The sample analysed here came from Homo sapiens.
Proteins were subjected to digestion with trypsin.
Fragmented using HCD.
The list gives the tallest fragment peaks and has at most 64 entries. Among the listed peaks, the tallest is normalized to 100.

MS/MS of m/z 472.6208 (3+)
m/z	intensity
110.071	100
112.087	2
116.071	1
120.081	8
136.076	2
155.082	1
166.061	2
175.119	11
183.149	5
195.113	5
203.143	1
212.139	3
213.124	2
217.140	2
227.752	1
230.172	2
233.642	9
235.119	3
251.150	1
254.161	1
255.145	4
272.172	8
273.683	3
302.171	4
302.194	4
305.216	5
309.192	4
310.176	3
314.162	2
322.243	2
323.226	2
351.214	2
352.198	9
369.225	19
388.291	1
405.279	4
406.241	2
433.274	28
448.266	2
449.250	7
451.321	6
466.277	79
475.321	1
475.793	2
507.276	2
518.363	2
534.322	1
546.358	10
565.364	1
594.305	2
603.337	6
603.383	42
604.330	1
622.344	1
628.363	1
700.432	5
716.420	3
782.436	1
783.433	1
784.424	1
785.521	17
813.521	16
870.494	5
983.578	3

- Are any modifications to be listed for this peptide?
  The answer is yes: a TMTpro tag on the N-terminus.

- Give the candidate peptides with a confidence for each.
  {"[+304.2071]-QLGPIHPPPR": 0.99}

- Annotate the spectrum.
  y1 +R = 175.119, y2 +P = 272.172, y3 +P = 369.225, y4 +P = 466.277, y4++ = 233.642, y5 +H = 603.337, y5++ = 302.171, y6 +I = 716.420, y8 +GP = 870.494, y9 +L = 983.578, b1 +[+304.2071]-Q = 433.274, b2 +L = 546.358, b3 +G = 603.383, b4 +P = 700.432, b5 +I = 813.521, b6++ +H = 475.793, y2-H2O = 254.161, y2-NH3 = 255.145, y3-H2O = 351.214, y3-NH3 = 352.198, y4-H2O = 448.266, y4-NH3 = 449.250, a1 = 405.279, a2 = 518.363, a5 = 785.521, internal GP = 155.082, internal PP = 195.113, internal HP = 235.119, internal IH = 251.150, imm H = 110.071, imm R-NH3 = 112.087, cleaved tag = 305.216